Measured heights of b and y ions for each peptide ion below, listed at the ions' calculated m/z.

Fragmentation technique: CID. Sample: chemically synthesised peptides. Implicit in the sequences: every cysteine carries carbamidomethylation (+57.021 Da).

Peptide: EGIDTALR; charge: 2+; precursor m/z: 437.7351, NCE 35
175.119 | 68.4 (y1)
187.071 | 4.5 (b2)
230.648 | 0.1 (y4++)
288.161 | 59.6 (y5++)
288.203 | 59.6 (y2)
300.155 | 5.3 (b3)
344.703 | 11.0 (y6++)
359.240 | 100.0 (y3)
373.214 | 0.5 (y7++)
415.182 | 3.6 (b4)
460.288 | 58.3 (y4)
516.230 | 1.3 (b5)
575.315 | 60.3 (y5)
587.267 | 0.7 (b6)
688.399 | 4.8 (y6)
700.351 | 1.5 (b7)
745.420 | 0.6 (y7)

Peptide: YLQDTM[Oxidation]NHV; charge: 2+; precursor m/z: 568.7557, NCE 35
255.145 | 1.2 (y2)
258.615 | 0.1 (y4++)
277.155 | 40.9 (b2)
309.139 | 1.8 (y5++)
369.188 | 6.2 (y3)
405.213 | 20.0 (b3)
430.682 | 64.0 (y7++)
487.224 | 22.2 (y8++)
510.216 | 6.2 (b8++)
516.224 | 10.6 (y4)
520.240 | 12.7 (b4)
617.271 | 20.1 (y5)
621.288 | 4.0 (b5)
732.298 | 74.8 (y6)
768.323 | 2.3 (b6)
860.357 | 100.0 (y7)
882.366 | 0.6 (b7)
973.441 | 3.0 (y8)
1019.425 | 0.2 (b8)

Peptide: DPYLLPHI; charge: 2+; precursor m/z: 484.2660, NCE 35
213.087 | 11.9 (b2)
240.152 | 0.1 (y4++)
269.161 | 100.0 (y2)
296.694 | 0.1 (y5++)
366.214 | 53.9 (y3)
376.150 | 71.2 (b3)
378.226 | 48.7 (y6++)
418.719 | 27.4 (b7++)
426.753 | 14.3 (y7++)
479.298 | 4.1 (y4)
489.234 | 7.5 (b4)
592.382 | 54.5 (y5)
602.318 | 31.7 (b5)
699.371 | 1.5 (b6)
755.445 | 33.6 (y6)
836.430 | 3.5 (b7)
852.498 | 0.1 (y7)

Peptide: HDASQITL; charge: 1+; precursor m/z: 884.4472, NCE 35
253.093 | 1.5 (b2)
324.130 | 3.5 (b3)
411.162 | 3.4 (b4)
474.292 | 0.8 (y4)
539.221 | 20.6 (b5)
561.324 | 0.9 (y5)
632.361 | 1.7 (y6)
652.305 | 100.0 (b6)
747.388 | 0.6 (y7)
753.353 | 41.0 (b7)

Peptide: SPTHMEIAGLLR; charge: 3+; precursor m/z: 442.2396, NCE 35
175.119 | 3.3 (y1)
185.092 | 5.0 (b2)
201.147 | 3.1 (y3++)
212.103 | 2.0 (b4++)
229.658 | 4.3 (y4++)
265.176 | 19.2 (y5++)
277.623 | 1.9 (b5++)
286.140 | 0.7 (b3)
288.203 | 14.8 (y2)
321.719 | 9.4 (y6++)
342.145 | 15.9 (b6++)
386.240 | 3.0 (y7++)
398.687 | 35.6 (b7++)
401.287 | 11.6 (y3)
423.199 | 4.3 (b4)
434.205 | 68.8 (b8++)
458.309 | 100.0 (y4)
462.716 | 4.2 (b9++)
519.258 | 8.3 (b10++)
520.289 | 4.4 (y9++)
529.346 | 57.4 (y5)
554.239 | 2.7 (b5)
570.813 | 22.4 (y10++)
575.800 | 2.7 (b11++)
619.340 | 1.0 (y11++)
642.430 | 8.0 (y6)
683.282 | 20.6 (b6)
771.472 | 1.3 (y7)
796.366 | 16.1 (b7)
867.403 | 3.3 (b8)
924.424 | 2.3 (b9)
1037.508 | 0.2 (b10)

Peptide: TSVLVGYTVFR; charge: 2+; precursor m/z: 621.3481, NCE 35
175.119 | 0.3 (y1)
189.087 | 0.7 (b2)
288.155 | 6.6 (b3)
322.187 | 11.4 (y2)
343.187 | 0.3 (y5++)
371.698 | 0.6 (y6++)
401.239 | 14.7 (b4)
421.232 | 8.4 (y7++)
421.256 | 8.4 (y3)
477.774 | 1.1 (y8++)
500.308 | 27.4 (b5)
522.303 | 16.2 (y4)
527.308 | 9.1 (y9++)
557.329 | 9.0 (b6)
570.824 | 0.8 (y10++)
685.367 | 19.5 (y5)
720.393 | 5.6 (b7)
742.388 | 100.0 (y6)
821.440 | 4.4 (b8)
841.457 | 33.5 (y7)
920.509 | 4.7 (b9)
954.541 | 15.7 (y8)
1053.609 | 3.3 (y9)
1067.577 | 2.6 (b10)
1140.641 | 0.1 (y10)

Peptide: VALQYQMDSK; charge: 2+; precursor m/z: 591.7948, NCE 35
171.113 | 3.9 (b2)
234.145 | 15.7 (y2)
284.197 | 14.5 (b3)
304.639 | 0.7 (y5++)
349.172 | 14.8 (y3)
386.171 | 0.3 (y6++)
412.255 | 12.9 (b4)
450.200 | 8.4 (y7++)
480.212 | 23.9 (y4)
506.742 | 100.0 (y8++)
542.261 | 10.2 (y9++)
575.319 | 35.4 (b5)
608.271 | 26.1 (y5)
703.377 | 32.4 (b6)
771.334 | 89.2 (y6)
834.418 | 9.7 (b7)
899.393 | 54.7 (y7)
949.445 | 17.1 (b8)
1012.477 | 39.9 (y8)
1036.477 | 8.5 (b9)
1083.514 | 9.6 (y9)

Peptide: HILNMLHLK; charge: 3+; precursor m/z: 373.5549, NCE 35
147.113 | 10.9 (y1)
182.621 | 1.0 (b3++)
199.132 | 15.5 (y3++)
239.642 | 2.3 (b4++)
251.150 | 62.2 (b2)
255.674 | 14.0 (y4++)
260.197 | 24.0 (y2)
305.163 | 2.3 (b5++)
321.194 | 17.9 (y5++)
361.705 | 15.4 (b6++)
364.234 | 19.7 (b3)
378.215 | 1.7 (y6++)
397.256 | 100.0 (y3)
430.234 | 37.1 (b7++)
434.757 | 24.1 (y7++)
478.277 | 89.2 (b4)
486.776 | 28.7 (b8++)
491.299 | 22.7 (y8++)
510.340 | 71.5 (y4)
609.318 | 66.0 (b5)
641.380 | 17.7 (y5)
722.402 | 14.6 (b6)
755.423 | 7.0 (y6)
859.461 | 0.8 (b7)
868.507 | 0.6 (y7)

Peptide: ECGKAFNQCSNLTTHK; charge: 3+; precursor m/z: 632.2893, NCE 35
193.113 | 0.3 (y3++)
238.102 | 2.7 (b4++)
284.172 | 9.5 (y2)
290.081 | 9.1 (b2)
300.179 | 6.8 (y5++)
347.102 | 7.5 (b3)
347.155 | 7.5 (b6++)
357.201 | 5.5 (y6++)
385.219 | 13.5 (y3)
404.176 | 7.2 (b7++)
468.206 | 15.5 (b8++)
475.197 | 8.8 (b4)
480.732 | 24.7 (y8++)
486.267 | 47.4 (y4)
544.761 | 26.9 (y9++)
546.234 | 13.8 (b5)
548.221 | 17.1 (b9++)
591.737 | 24.5 (b10++)
599.351 | 100.0 (y5)
601.783 | 64.0 (y10++)
648.758 | 5.8 (b11++)
675.317 | 75.6 (y11++)
693.302 | 10.7 (b6)
705.300 | 11.5 (b12++)
710.836 | 72.9 (y12++)
713.394 | 30.3 (y6)
755.824 | 8.1 (b13++)
774.883 | 6.5 (y13++)
800.426 | 62.2 (y7)
803.394 | 97.5 (y14++)
806.348 | 23.3 (b14++)
807.345 | 14.0 (b7)
874.878 | 52.6 (b15++)
883.409 | 23.6 (y15++)
935.404 | 6.4 (b8)
960.457 | 43.1 (y8)
1088.515 | 5.6 (y9)
1095.435 | 1.7 (b9)
1349.627 | 0.5 (y11)
1409.594 | 0.7 (b12)

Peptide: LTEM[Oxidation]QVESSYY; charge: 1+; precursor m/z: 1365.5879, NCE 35
432.177 | 0.1 (y3)
491.217 | 3.7 (b4)
519.209 | 0.6 (y4)
619.276 | 11.2 (b5)
648.251 | 1.1 (y5)
718.344 | 31.5 (b6)
747.320 | 2.8 (y6)
847.387 | 41.7 (b7)
875.378 | 5.7 (y7)
934.419 | 25.0 (b8)
1021.451 | 38.9 (b9)
1022.414 | 7.7 (y8)
1151.456 | 5.4 (y9)
1184.514 | 100.0 (b10)
1252.504 | 0.2 (y10)

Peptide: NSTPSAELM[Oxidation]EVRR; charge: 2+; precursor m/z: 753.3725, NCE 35
303.130 | 7.6 (b3)
331.220 | 9.3 (y2)
400.183 | 2.9 (b4)
410.229 | 16.5 (y6++)
430.288 | 78.1 (y3)
474.750 | 5.0 (y7++)
487.215 | 3.6 (b5)
510.269 | 10.5 (y8++)
553.785 | 7.4 (y9++)
558.252 | 4.0 (b6)
559.331 | 19.3 (y4)
602.311 | 100.0 (y10++)
652.835 | 50.7 (y11++)
666.317 | 15.6 (b12++)
687.294 | 36.9 (b7)
696.351 | 47.8 (y12++)
706.366 | 22.7 (y5)
800.378 | 4.7 (b8)
819.451 | 66.7 (y6)
947.414 | 2.7 (b9)
948.493 | 7.7 (y7)
1019.530 | 8.5 (y8)
1076.456 | 14.9 (b10)
1106.562 | 4.1 (y9)
1175.525 | 1.6 (b11)
1203.615 | 20.4 (y10)
1304.663 | 4.3 (y11)
1331.626 | 64.1 (b12)

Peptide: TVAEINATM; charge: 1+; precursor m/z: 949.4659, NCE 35
272.160 | 0.5 (b3)
322.143 | 0.8 (y3)
401.203 | 12.9 (b4)
436.186 | 8.6 (y4)
514.287 | 24.1 (b5)
549.270 | 14.9 (y5)
628.330 | 19.7 (b6)
678.313 | 9.7 (y6)
699.367 | 100.0 (b7)
749.350 | 27.0 (y7)
800.415 | 83.2 (b8)
848.418 | 0.3 (y8)

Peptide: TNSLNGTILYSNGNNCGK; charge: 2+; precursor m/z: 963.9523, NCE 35
303.130 | 1.2 (b3)
364.165 | 3.7 (y3)
416.214 | 1.6 (b4)
478.208 | 2.9 (y4)
507.209 | 0.9 (y9++)
530.257 | 3.2 (b5)
587.278 | 0.7 (b6)
592.251 | 2.5 (y5)
620.293 | 0.3 (y11++)
649.272 | 14.7 (y6)
670.817 | 3.4 (y12++)
688.326 | 1.7 (b7)
699.328 | 1.8 (y13++)
756.349 | 3.4 (y14++)
763.315 | 23.5 (y7)
801.410 | 7.7 (b8)
812.891 | 4.3 (y15++)
850.347 | 90.2 (y8)
856.407 | 11.9 (y16++)
913.429 | 1.0 (y17++)
914.494 | 13.1 (b9)
1013.411 | 90.2 (y9)
1077.557 | 19.5 (b10)
1126.495 | 100.0 (y10)
1164.589 | 3.5 (b11)
1239.579 | 28.0 (y11)
1278.632 | 3.1 (b12)
1335.654 | 2.4 (b13)
1340.626 | 12.1 (y12)
1397.648 | 26.2 (y13)
1449.697 | 2.4 (b14)
1511.691 | 18.2 (y14)
1624.775 | 1.4 (y15)
1711.807 | 1.8 (y16)
1723.770 | 2.6 (b16)
1780.792 | 0.5 (b17)

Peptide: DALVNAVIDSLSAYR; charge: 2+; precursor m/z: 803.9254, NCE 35
300.155 | 15.4 (b3)
338.182 | 17.5 (y2)
399.224 | 14.0 (b4)
409.219 | 30.9 (y3)
496.251 | 71.3 (y4)
512.277 | 0.4 (y9++)
513.267 | 4.8 (b5)
584.304 | 29.7 (b6)
604.817 | 0.7 (y11++)
609.336 | 16.6 (y5)
654.351 | 6.2 (y12++)
683.372 | 43.1 (b7)
696.367 | 36.0 (y6)
710.893 | 4.6 (y13++)
746.412 | 0.1 (y14++)
796.456 | 7.1 (b8)
811.394 | 48.8 (y7)
911.483 | 13.8 (b9)
924.479 | 100.0 (y8)
998.515 | 12.2 (b10)
1023.547 | 53.3 (y9)
1094.584 | 36.7 (y10)
1111.599 | 20.7 (b11)
1198.631 | 23.1 (b12)
1208.627 | 57.9 (y11)
1269.668 | 5.1 (b13)
1307.695 | 11.2 (y12)
1420.779 | 0.2 (y13)
1432.732 | 9.2 (b14)